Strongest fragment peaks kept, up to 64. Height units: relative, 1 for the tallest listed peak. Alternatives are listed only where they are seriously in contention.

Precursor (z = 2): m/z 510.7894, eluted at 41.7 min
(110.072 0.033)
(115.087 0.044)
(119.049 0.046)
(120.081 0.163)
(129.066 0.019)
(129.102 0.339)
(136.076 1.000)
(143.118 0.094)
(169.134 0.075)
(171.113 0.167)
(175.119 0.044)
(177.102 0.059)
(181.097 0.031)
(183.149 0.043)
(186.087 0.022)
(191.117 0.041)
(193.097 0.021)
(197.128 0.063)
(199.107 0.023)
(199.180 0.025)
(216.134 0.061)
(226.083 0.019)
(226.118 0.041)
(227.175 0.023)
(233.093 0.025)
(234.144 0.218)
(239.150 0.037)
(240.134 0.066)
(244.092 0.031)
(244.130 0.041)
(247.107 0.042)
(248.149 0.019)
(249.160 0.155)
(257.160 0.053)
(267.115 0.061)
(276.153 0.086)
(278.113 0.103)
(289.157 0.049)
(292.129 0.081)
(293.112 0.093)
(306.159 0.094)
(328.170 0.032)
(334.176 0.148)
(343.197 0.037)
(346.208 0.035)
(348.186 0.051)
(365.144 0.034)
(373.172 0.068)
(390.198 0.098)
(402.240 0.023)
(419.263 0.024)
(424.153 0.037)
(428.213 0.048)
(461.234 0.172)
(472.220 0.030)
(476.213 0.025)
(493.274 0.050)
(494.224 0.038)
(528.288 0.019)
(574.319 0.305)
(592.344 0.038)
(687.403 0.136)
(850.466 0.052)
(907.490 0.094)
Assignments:
mz,ion
276.153,y2
390.198,y3
461.234,y4
574.319,y5
687.403,y6
850.466,y7
907.490,y8
171.113,b2
334.176,b3
129.102,y1-H2O
373.172,y3-NH3
143.118,a2
186.087,AN internal
199.180,IL-CO internal
226.083,NE-H2O internal
227.175,IL internal
244.092,NE internal
428.213,LANE internal
136.076,Y immonium
Possible peptides:
#1 LGYILANEK (99%)
Mass error: -0.9 ppm | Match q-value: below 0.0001 | Protein match: threonine-phosphate decarboxylase (BG04_4297, A0A0B6AM97) | Position in protein: 224-232 | Protein's organism: Priestia megaterium | Order taken from the database: E8-K9

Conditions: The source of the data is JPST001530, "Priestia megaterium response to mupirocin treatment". Sample: Priestia megaterium NBRC 15308 = ATCC 14581. The sample: strain: NBRC 15308 (ATCC 14581). The peptides result from digestion with trypsin. Instrument of acquisition: Q Exactive.